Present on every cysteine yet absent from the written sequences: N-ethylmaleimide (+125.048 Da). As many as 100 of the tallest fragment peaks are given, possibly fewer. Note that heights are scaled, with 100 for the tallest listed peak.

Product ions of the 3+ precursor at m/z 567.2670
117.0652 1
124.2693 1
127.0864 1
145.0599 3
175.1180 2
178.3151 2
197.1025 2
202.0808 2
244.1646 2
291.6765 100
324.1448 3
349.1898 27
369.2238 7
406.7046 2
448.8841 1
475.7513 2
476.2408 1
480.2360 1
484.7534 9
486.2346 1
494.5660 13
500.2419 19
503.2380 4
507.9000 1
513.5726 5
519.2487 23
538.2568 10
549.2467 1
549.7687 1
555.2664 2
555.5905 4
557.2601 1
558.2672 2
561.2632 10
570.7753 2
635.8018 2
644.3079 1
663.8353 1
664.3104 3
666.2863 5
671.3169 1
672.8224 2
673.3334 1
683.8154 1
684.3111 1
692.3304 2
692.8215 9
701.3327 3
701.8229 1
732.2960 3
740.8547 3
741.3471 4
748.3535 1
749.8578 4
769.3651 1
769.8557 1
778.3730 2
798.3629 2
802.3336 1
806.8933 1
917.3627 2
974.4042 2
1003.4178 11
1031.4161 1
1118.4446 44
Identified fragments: 175.1180 y_1 +R; 369.2238 y_3 +PP; 291.6765 y_5(2+) +GR; 349.1898 y_6(2+) +D; 406.7046 y_7(2+) +D; 484.7534 y_8(2+) +R; 570.7753 y_10(2+) +GD; 644.3079 y_11(2+) +F; 672.8224 y_12(2+) +G; 701.3327 y_13(2+) +G; 749.8578 y_14(2+) +P; 500.2419 y_14(3+); 778.3730 y_15(2+) +G; 519.2487 y_15(3+); 806.8933 y_16(2+) +G; 538.2568 y_16(3+); 145.0599 b_2 +SG; 202.0808 b_3 +G; 732.2960 b_9; 1003.4178 b_11 +RD; 1118.4446 b_12 +D; 666.2863 b_14(2+) +GR; 475.7513 y_8-H2O(2+); 476.2408 y_8-NH3(2+); 635.8018 y_11-NH3(2+); 664.3104 y_12-NH3(2+); 692.3304 y_13-H2O(2+); 692.8215 y_13-NH3(2+); 740.8547 y_14-H2O(2+); 741.3471 y_14-NH3(2+); 769.3651 y_15-H2O(2+); 769.8557 y_15-NH3(2+); 798.3629 y_16-NH3(2+); 117.0652 a_2; 561.2632 prec-H2O(3+)
Proposed peptide: SGGPGGFGDRDDGRPPR
Conf.: 0.99
Other possibilities: none in contention
Monoisotopic mass: 1698.7822 Da; Precursor mass error: -1.8 ppm; Matched intensity: 83%; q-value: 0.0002; Measured neutral mass: 1698.779 Da; Residues the ladder does not order: G8-D9, G13-R14

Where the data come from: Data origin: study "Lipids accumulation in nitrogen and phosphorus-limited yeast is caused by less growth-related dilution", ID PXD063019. Species in the dataset: Yarrowia lipolytica and Rhodotorula toruloides. Sample details: strain: IFO0880; material: cells; method: label-free data-dependent acquisition, Orbitrap Fusion Lumos. Proteins were digested with trypsin. Fragmentation type: HCD.